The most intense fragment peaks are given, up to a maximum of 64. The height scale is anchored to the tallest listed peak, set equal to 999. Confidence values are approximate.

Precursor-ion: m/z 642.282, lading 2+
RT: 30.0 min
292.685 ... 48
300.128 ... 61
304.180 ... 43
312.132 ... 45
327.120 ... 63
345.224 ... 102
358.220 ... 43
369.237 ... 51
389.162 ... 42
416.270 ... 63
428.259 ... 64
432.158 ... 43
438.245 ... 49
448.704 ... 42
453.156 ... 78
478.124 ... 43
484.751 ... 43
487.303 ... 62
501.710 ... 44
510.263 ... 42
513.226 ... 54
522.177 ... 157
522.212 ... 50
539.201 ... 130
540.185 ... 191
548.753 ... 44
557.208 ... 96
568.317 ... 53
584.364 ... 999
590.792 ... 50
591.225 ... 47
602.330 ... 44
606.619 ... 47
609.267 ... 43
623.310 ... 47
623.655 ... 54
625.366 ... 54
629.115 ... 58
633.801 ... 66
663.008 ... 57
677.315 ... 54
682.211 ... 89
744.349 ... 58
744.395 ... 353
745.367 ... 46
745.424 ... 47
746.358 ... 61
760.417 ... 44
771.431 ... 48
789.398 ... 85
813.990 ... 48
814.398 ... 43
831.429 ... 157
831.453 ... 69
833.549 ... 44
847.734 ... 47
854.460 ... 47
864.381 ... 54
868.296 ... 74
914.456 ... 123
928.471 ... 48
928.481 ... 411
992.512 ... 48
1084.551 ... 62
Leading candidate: C(pyrocam)PDPSC(cam)PAAIGR [0.65]; or none of these [0.35]
Neutral mass: 1282.549 Da
Fragment ions:
ion	m/z
y6	584.364
y7	744.395
b5	540.185
b5-H2O	522.177
y8	831.429
y3	345.224
internal-PDPSC(cam)	557.208
b6-H2O	682.211
b4	453.156
b8	868.296
y4	416.270
y5	487.303
y9	928.471
y6(2+)	292.685
y8-NH3	814.398

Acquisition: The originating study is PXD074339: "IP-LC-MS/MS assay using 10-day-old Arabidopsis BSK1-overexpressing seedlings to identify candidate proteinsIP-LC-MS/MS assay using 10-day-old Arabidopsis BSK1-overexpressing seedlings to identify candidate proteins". Sample origin: Arabidopsis thaliana. Recorded for this sample: material: seedlings; time: 10 days; extract: anti-GFP immunoprecipitation. Enzymatic digestion was performed using trypsin. The fragmentation method was CID, and the measurements were made on timsTOF Pro.